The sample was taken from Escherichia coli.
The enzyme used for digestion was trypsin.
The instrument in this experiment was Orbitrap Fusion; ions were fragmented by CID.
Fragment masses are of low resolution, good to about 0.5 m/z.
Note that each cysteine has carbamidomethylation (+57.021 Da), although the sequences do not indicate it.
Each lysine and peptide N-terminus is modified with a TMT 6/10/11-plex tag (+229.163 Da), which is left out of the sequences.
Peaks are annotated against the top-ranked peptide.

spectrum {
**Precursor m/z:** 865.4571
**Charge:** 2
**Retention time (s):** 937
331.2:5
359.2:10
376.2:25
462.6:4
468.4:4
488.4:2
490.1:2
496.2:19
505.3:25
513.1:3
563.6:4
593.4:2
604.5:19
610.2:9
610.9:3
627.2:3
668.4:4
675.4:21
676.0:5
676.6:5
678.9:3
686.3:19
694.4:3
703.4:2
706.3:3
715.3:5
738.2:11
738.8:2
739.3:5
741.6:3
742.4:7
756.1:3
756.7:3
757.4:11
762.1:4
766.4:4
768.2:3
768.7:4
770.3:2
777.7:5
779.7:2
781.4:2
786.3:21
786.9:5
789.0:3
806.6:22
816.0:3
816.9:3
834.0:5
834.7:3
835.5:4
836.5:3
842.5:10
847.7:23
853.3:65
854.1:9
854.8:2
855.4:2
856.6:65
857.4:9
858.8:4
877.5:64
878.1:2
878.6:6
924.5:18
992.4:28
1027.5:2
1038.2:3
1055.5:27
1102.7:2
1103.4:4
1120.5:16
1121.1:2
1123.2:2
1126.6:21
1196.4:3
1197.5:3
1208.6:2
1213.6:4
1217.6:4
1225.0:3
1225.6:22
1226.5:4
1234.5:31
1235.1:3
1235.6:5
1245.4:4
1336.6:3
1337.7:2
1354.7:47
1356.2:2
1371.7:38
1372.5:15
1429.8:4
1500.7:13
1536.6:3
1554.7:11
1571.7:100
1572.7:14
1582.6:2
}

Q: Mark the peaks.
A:
856.6  parent-18^2+
853.3  b5
877.5  y6
1354.7  b10
1371.7  y10
1234.5  y9
992.4  y7
1055.5  b7
376.2  y1
505.3  y2
806.6  y5
1225.6  b9
1126.6  b8
675.4  y4
496.2  b2
686.3  y10^2+
604.5  y3
924.5  b6
1120.5  y8
1372.5  y10 isotope
738.2  b4
359.2  b1
610.2  b3
854.1  b5 isotope
331.2  a1
468.4  a2
1217.6  y9-17
1226.5  b9 isotope
835.5  b5-18
1336.6  b10-18
1337.7  b10-18 isotope
1208.6  b9-17
1102.7  y8-18
1027.5  a7

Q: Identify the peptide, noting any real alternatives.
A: EHNQDAMAVEK
Certainty: firm, 99%

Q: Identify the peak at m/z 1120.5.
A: The annotation at m/z 1120.5 is y8, which stands for the last 8 residues (QDAMAVEK), charge 1+.

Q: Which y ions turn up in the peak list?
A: y1, y2, y3, y4, y5, y6, y7, y8, y9 and y10.

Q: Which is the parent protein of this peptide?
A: Transaldolase A (talA, P0A869), residues 283 to 293.

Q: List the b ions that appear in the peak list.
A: b1, b2, b3, b4, b5, b6, b7, b8, b9 and b10.